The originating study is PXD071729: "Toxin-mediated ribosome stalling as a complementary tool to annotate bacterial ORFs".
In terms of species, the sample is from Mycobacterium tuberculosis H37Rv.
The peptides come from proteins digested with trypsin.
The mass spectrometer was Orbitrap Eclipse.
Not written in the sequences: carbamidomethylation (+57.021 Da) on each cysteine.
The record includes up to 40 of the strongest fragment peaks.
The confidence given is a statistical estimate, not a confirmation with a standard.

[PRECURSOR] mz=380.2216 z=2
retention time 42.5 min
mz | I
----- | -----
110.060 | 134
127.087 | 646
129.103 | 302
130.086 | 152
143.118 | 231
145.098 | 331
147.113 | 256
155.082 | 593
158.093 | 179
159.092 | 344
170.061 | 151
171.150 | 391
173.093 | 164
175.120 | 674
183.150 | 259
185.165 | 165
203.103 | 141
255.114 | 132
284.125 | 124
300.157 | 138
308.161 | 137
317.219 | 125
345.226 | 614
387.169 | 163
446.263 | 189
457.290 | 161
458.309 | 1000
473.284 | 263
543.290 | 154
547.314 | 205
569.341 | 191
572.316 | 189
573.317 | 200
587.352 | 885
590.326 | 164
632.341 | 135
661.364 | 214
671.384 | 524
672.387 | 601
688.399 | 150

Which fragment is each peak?
y1 +R = 175.120; y3 +GI = 345.226; y4 +L = 458.309; y5 +E = 587.352; y6 +T = 688.399; b2 +AT = 173.093; y1-17 = 158.093; y5-18 = 569.341; b2-18 = 155.082; b3-18 = 284.125; a2 = 145.098; ELG internal = 300.157

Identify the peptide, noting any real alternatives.
ATELGIR, 99%

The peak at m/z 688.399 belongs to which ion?
Assignment for m/z 688.399: y6, i.e. the last 6 residues (TELGIR), charge 1+.

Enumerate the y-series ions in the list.
y1, y3, y4, y5 and y6.

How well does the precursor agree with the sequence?
Against the calculated m/z of 380.2216, the error is 0.0 ppm.